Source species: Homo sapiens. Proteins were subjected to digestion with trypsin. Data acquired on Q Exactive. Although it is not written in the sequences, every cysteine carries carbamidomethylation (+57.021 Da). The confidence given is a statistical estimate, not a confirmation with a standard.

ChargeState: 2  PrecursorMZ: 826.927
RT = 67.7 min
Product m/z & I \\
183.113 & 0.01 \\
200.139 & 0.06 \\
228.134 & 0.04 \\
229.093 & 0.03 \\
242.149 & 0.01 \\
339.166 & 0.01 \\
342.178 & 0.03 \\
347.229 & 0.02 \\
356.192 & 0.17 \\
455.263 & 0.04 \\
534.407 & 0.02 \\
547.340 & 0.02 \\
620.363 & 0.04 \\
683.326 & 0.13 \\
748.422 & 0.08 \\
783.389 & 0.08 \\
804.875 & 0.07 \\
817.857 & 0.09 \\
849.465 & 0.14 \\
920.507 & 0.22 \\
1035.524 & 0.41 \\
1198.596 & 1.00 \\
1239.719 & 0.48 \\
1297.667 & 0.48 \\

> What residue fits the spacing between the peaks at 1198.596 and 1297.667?
Gap of 99.071 observed, consistent with residue mass 99.068 for valine (V).

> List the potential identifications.
NLQVYN(+0.98)ATSNSLTVK
Confidence: almost certain, 99%

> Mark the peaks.
  200.139 a2
  228.134 b2
  242.149 int. LQ
  339.166 b3-17
  347.229 y3
  356.192 b3
  455.263 b4
  547.340 y5
  748.422 y7
  849.465 y8
  920.507 y9
  1035.524 y10
  1198.596 y11
  1297.667 y12